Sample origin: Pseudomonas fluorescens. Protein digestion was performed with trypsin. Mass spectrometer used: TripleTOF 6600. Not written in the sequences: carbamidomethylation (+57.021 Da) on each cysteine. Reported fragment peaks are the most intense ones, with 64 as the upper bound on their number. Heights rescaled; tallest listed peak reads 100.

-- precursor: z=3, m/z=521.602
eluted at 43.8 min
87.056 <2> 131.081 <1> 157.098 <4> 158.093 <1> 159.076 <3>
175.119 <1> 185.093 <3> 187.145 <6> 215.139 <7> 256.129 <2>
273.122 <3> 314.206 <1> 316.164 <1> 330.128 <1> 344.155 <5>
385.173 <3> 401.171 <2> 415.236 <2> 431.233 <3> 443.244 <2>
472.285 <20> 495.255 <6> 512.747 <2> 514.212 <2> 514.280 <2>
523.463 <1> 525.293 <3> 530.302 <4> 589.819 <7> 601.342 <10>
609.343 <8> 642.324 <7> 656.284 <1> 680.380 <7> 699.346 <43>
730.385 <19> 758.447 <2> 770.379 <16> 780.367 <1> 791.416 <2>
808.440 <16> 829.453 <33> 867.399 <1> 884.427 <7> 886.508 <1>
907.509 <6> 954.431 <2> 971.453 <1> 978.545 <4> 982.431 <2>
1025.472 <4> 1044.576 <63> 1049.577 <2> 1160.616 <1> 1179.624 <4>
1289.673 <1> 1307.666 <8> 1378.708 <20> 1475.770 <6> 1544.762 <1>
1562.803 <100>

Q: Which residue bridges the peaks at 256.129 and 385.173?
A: That is a gap of 129.044, so it matches glutamate (E) (residue mass 129.043).

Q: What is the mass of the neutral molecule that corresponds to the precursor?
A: It comes to 1561.784 Da, via (m/z − 1.00728) × 3.

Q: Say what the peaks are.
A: y1 175.119 | y4 472.285 | y5 609.343 | y6 680.380 | y7 808.440 | y8 907.509 | y9 978.545 | y10 1049.577 | y10(2+) 525.293 | y11(2+) 589.819 | y12 1307.666 | y13 1378.708 | y14 1475.770 | b2 185.093 | b3 256.129 | b4 385.173 | b5 514.212 | b7 656.284 | y1-17 158.093 | y7-17 791.416 | y11-18 1160.616 | y12-18 1289.673 | a2 157.098 | internal-AEE 330.128

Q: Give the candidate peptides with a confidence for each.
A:
#1 SPAEEAAVQAHPSIR | 99%
Apparently also in the isolation window: ASNAGFSNFK, 2+, precursor 521.75. Ions: b2 159.076 | b4 344.155 | y4 495.255 | y5 642.324 | y6 699.346 | y7 770.379 | y8 884.427 | y9 971.453